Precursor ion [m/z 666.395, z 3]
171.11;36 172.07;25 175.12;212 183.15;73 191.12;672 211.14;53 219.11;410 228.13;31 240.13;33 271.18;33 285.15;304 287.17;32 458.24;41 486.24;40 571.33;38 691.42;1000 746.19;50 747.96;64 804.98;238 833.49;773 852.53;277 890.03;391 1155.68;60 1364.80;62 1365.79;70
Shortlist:
1) AFIGNLPIYRPGLSPILR [90%]
Mods: none | Chemical formula: C95H153N25O22 | Monoisotopic mass: 1996.1622 Da | Matched intensity: 94% | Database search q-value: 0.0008 | Measured neutral mass: 1996.163 Da | Stretches of unproven order: A1-F2, P7-R10, P11-L17
Fragment matches: 171.11 = internal IG, 172.07 = internal GN, 175.12 = y1, 183.15 = internal LP-CO, 191.12 = a2, 211.14 = internal LP, 219.11 = b2, 228.13 = internal NL, 271.18 = y2-NH3, 285.15 = internal IGN, 486.24 = b5-NH3, 691.42 = y12(2+), 747.96 = y13(2+), 804.98 = y14(2+), 833.49 = y15(2+), 852.53 = y8, 890.03 = y16(2+), 1364.80 = y12-NH3

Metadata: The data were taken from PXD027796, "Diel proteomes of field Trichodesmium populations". Protein digestion was performed with trypsin. Instrument used: Q Exactive HF.